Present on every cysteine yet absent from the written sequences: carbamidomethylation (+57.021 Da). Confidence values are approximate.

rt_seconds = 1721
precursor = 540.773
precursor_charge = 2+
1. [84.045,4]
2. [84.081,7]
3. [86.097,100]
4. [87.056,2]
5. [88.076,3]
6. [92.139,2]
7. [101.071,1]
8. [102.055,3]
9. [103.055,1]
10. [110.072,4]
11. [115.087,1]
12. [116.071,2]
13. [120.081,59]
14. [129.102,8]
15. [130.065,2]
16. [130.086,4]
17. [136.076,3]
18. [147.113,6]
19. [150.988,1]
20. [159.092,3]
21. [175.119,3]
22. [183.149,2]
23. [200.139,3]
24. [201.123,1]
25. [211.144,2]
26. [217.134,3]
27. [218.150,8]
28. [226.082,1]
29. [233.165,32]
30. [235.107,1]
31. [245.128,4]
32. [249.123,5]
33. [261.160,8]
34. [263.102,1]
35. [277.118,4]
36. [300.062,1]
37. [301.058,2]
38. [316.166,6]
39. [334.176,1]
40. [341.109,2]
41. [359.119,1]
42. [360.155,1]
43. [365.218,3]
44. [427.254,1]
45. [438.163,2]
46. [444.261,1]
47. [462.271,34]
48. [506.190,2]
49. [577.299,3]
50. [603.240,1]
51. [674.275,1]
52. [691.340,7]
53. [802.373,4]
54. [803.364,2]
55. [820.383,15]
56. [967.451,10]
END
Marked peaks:
* 147.11 = y1 +K
* 218.15 = y2 +A
* 365.22 = y3 +F
* 462.27 = y4 +P
* 577.30 = y5 +D
* 691.34 = y6 +N
* 820.38 = y7 +E
* 967.45 = y8 +F
* 261.16 = b2 +IF
* 129.10 = y1-H2O
* 130.09 = y1-NH3
* 200.14 = y2-H2O
* 201.12 = y2-NH3
* 444.26 = y4-H2O
* 802.37 = y7-H2O
* 803.36 = y7-NH3
* 233.17 = a2
* 217.13 = int PF-CO
* 245.13 = int PF
* 249.12 = int FE-CO
* 277.12 = int FE
* 316.17 = int PFA
* 341.11 = int END-H2O
* 359.12 = int END
* 360.16 = int DPF
* 506.19 = int FEND
* 84.05 = Imm-E-H2O
* 84.08 = Imm-K-NH3
* 86.10 = Imm-L/I
* 87.06 = Imm-N
* 102.06 = Imm-E
* 120.08 = Imm-F
Match: IFENDPFAK
Match confidence: 0.99
Other contenders: -
Molecular formula: C51H73N11O15 | Intensity explained: 89% | Bond coverage: 8 of 8 | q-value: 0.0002 | From protein: Pyruvate, phosphate dikinase (ppdK, A0AAQ2UFV3) | Position in protein: 798-806 | Taxon: Roseburia intestinalis

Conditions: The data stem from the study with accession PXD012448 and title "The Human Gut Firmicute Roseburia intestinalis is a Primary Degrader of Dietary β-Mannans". In terms of species, the sample is from Roseburia intestinalis L1-82. Conditions of this sample: strain: L1-82; genome: PRJNA30005; medium: YCFA with 0.5% acetylated galactoglucomannan; time: mid-exponential phase. Peptides were generated by digestion with trypsin. MS instrument: Q Exactive | fragmentation: HCD.